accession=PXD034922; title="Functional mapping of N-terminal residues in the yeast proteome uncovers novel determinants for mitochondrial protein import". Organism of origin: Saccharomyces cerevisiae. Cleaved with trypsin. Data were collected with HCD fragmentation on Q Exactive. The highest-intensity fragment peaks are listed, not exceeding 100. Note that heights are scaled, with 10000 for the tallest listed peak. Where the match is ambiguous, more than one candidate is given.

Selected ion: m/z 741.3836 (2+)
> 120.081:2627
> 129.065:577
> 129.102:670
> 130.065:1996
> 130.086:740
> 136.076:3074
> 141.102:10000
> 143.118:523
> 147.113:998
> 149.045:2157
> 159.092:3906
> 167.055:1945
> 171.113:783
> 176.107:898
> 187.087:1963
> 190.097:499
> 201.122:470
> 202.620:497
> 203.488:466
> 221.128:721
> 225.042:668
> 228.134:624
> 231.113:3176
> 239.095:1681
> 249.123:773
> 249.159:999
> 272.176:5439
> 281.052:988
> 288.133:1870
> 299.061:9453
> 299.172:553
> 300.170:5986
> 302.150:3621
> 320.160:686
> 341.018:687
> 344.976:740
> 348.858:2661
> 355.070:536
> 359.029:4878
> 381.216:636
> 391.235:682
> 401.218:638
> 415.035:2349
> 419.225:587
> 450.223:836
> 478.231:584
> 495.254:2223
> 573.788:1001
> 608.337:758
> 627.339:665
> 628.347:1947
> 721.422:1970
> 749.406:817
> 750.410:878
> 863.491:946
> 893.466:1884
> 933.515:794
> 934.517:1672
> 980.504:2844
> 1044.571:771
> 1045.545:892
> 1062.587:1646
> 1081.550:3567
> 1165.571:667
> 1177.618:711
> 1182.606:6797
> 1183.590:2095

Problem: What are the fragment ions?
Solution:
* 120.081 = immonium F
* 129.102 = y1-H2O
* 130.086 = y1-NH3
* 147.113 = y1
* 159.092 = immonium W
* 272.176 = a2
* 300.170 = b2
* 381.216 = y3
* 401.218 = b3
* 478.231 = y4-NH3
* 495.254 = y4
* 608.337 = y5
* 721.422 = y6
* 893.466 = y8
* 980.504 = y9
* 1081.550 = y10
* 1165.571 = y11-NH3
* 1182.606 = y11

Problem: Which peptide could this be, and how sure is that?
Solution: IWTTSGDLLNSFK
Confidence: very high

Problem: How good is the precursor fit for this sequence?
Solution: Theoretical m/z = 741.3854, thus error = -2.4 ppm.

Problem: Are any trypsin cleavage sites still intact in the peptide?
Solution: Count: 0.